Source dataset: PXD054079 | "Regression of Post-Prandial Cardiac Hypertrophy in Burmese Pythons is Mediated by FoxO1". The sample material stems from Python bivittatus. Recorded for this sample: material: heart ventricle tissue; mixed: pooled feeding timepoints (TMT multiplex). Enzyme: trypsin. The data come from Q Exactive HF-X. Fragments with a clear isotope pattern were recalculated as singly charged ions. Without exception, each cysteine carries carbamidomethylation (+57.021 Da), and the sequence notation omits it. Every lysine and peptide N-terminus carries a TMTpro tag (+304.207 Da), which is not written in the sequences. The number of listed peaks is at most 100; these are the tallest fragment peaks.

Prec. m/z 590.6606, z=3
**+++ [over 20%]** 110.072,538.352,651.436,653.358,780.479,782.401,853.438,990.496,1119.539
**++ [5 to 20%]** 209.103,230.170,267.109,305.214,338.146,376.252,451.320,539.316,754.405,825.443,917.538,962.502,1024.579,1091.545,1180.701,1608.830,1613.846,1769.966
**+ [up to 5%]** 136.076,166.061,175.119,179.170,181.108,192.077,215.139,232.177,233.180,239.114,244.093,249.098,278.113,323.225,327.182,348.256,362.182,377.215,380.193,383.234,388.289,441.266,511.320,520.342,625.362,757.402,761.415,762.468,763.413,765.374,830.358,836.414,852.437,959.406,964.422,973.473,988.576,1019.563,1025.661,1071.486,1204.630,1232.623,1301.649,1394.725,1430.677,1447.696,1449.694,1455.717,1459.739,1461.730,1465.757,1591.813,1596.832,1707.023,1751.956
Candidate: AYNEAHEISK, secure
Chemical formula: C66[13C]14H126N16[15N]4O24; Matched intensity: 84%; Species: Python bivittatus; Order not fixed by the main ion series: none
Peak identities: {"110.07": "H immonium", "136.08": "Y immonium", "181.11": "AH-28 internal", "209.10": "AH internal", "239.11": "HE-28 internal", "244.09": "NE internal", "249.10": "HE-18 internal", "267.11": "HE internal", "278.11": "YN internal", "305.21": "whole tag", "338.15": "EAH internal", "348.26": "a1", "362.18": "HEI-18 internal", "376.25": "b1", "380.19": "HEI internal", "451.32": "y1", "511.32": "a2", "520.34": "y2-18", "538.35": "y2", "539.32": "b2", "625.36": "a3", "651.44": "y3", "653.36": "b3", "754.41": "a4", "762.47": "y4-18", "765.37": "b4-17", "780.48": "y4", "782.40": "b4", "825.44": "a5", "836.41": "b5-17", "853.44": "b5", "917.54": "y5", "962.50": "a6", "973.47": "b6-17", "988.58": "y6", "990.50": "b6", "1091.55": "a7", "1119.54": "b7", "1204.63": "a8", "1232.62": "b8", "1301.65": "b9-18", "1394.73": "y9", "1769.97": "parent"}